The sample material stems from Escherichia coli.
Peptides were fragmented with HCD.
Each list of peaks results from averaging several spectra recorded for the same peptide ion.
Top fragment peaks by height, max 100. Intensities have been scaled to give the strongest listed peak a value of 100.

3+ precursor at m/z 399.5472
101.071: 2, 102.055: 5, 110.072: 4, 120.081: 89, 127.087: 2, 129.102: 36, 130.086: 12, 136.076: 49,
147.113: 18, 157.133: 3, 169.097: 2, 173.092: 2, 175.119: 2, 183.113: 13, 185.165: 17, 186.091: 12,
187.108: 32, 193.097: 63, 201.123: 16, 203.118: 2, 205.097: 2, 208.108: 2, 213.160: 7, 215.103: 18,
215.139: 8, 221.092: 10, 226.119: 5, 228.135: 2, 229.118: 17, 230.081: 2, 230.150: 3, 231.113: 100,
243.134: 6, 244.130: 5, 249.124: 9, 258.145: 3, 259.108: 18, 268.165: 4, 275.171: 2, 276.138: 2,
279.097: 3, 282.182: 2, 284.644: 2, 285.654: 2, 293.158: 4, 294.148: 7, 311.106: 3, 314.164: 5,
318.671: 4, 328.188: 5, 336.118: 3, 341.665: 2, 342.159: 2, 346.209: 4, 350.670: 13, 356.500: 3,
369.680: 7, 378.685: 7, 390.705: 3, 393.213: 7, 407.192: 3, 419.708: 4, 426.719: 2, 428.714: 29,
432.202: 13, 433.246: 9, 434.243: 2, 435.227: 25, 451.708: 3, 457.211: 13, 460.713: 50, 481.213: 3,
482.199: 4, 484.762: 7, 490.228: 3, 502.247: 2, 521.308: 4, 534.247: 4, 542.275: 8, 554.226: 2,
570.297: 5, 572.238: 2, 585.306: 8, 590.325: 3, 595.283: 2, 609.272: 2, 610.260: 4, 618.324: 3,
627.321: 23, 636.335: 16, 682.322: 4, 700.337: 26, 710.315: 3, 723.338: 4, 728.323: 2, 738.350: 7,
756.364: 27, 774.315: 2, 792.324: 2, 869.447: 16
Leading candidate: LDVLEGHSAQK [99%]
Modifications: none
Formula: C51H85N15O18
Monoisotopic mass: 1195.6197 Da
Explained intensity: 23%
Residues whose order the peaks leave open: H7-S8
What each peak is: y1-H2O (129.102) | y7 (756.364) | y8 2+ (435.227) | y1 (147.113) | b2 (229.118) | a2 (201.123) | y8 (869.447) | y1-NH3 (130.086) | y10 2+ (542.275) | y9 2+ (484.762) | y7-H2O (738.350) | y7-H2O 2+ (369.680) | y7 2+ (378.685) | Imm-E (102.055) | y6 2+ (314.164) | b3 (328.188) | Imm-H (110.072) | y3 (346.209) | y2-NH3 (258.145) | Imm-Q (101.071) | y2 (275.171) | y8-NH3 2+ (426.719) | y5 2+ (285.654)